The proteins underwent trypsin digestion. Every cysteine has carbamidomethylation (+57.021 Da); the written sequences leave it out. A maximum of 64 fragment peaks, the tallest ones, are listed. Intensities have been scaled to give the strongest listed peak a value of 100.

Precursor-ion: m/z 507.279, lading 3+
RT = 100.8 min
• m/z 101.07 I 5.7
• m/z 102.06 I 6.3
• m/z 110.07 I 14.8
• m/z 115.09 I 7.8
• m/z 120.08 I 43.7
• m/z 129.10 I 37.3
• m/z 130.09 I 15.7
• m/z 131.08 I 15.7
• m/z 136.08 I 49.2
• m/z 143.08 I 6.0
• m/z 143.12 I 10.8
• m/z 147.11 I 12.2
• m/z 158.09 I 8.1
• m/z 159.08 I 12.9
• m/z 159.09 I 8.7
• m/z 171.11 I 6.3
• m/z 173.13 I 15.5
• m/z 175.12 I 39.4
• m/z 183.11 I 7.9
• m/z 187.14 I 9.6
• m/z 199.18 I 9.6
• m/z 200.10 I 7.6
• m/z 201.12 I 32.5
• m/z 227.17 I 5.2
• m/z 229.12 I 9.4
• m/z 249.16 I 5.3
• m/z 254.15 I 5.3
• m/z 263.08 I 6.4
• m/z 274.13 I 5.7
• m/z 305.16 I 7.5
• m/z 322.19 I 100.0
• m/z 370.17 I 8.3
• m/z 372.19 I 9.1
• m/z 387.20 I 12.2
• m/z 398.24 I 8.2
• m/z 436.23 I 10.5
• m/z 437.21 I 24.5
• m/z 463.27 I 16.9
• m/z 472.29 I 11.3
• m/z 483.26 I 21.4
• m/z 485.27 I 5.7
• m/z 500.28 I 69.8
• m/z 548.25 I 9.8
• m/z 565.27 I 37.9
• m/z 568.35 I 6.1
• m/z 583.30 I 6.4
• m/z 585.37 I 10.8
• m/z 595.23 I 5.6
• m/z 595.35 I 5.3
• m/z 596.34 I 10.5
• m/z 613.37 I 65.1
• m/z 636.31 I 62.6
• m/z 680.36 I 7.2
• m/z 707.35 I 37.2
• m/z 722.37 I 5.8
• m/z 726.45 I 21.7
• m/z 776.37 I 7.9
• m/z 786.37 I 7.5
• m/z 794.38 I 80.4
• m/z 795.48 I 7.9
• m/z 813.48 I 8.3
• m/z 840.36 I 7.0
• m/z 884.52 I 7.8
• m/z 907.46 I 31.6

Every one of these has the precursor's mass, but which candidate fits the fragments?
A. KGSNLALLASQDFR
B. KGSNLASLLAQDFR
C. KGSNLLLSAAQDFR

Answer: C

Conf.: 0.99
Matched peaks: imm(Q) = 101.07, int(AA-CO) = 115.09, imm(F) = 120.08, int(SA-CO) = 131.08, int(AA) = 143.08, y1-NH3 = 158.09, int(SA) = 159.08, int(LS-CO) = 173.13, y1 = 175.12, int(LS-H2O) = 183.11, int(LL-CO) = 199.18, int(AQ) = 200.10, int(LS) = 201.12, int(LL) = 227.17, y4-H2O++ = 274.13, y2-NH3 = 305.16, y2 = 322.19, b4-NH3 = 370.17, int(GSNL) = 372.19, b4 = 387.20, b8-H2O++ = 398.24, y3 = 437.21, a5 = 472.29, b5-NH3 = 483.26, b5 = 500.28, y4-NH3 = 548.25, y4 = 565.27, a6 = 585.37, b6-H2O = 595.35, b6-NH3 = 596.34, b6 = 613.37, y5 = 636.31, y6 = 707.35, b7 = 726.45, y7-H2O = 776.37, y7 = 794.38, b8 = 813.48, b9 = 884.52, y8 = 907.46